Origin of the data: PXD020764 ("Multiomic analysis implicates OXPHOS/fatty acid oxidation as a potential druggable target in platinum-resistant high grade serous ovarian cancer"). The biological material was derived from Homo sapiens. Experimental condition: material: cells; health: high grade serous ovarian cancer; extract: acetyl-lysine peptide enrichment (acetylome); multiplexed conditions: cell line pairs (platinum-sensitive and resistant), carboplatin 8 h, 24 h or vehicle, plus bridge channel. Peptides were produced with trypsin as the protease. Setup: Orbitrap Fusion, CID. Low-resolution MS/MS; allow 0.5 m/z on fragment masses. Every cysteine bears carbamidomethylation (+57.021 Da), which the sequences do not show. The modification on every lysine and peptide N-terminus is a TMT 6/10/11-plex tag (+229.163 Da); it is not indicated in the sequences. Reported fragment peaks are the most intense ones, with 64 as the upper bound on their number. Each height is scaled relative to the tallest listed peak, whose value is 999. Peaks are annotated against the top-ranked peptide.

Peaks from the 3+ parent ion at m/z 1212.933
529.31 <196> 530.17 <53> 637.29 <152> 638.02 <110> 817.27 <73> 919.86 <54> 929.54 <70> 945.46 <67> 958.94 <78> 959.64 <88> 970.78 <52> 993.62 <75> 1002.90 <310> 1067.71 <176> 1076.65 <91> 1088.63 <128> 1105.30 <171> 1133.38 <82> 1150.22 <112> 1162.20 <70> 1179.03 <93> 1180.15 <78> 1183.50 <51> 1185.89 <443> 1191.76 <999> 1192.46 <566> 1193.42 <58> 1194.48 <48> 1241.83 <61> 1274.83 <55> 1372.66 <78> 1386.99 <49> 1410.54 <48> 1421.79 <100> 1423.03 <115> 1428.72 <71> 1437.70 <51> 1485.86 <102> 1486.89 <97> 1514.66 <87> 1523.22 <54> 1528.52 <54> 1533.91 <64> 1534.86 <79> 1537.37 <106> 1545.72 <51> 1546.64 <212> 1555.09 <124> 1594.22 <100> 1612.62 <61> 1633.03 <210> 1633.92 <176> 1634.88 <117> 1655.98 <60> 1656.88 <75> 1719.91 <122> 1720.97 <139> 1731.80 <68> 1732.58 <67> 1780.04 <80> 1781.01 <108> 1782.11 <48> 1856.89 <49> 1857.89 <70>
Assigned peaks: 529.31 -> b3; 530.17 -> b3 13C; 638.02 -> b10²⁺; 959.64 -> b15²⁺; 1002.90 -> y19²⁺ or b16²⁺; 1067.71 -> b17-H2O²⁺; 1076.65 -> b17²⁺; 1088.63 -> b8; 1105.30 -> b18²⁺; 1162.20 -> b20²⁺; 1274.83 -> b10; 1386.99 -> b25²⁺; 1421.79 -> b11; 1428.72 -> y14; 1485.86 -> y15; 1486.89 -> y15 13C; 1528.52 -> b28-H2O²⁺; 1534.86 -> b12; 1537.37 -> b28²⁺; 1555.09 -> y29²⁺; 1594.22 -> b29²⁺; 1612.62 -> y30²⁺; 1719.91 -> y17; 1720.97 -> y17 13C; 1731.80 -> b31²⁺; 1781.01 -> b14; 1782.11 -> b14 13C; 1856.89 -> y18
Peptide: LADQCTGLQ(deam)GFLVFHSFGGGTGSGFTSLLM(ox)ER
Estimated probability: 65%
Alternatives: LADQCTGLQGFLVFHSFGGGTGSGFTSLLM(ox)ER picked at isotope +1 (prob. 10%); another sequence or form (prob. 25%)
Measured neutral mass: 3635.777 Da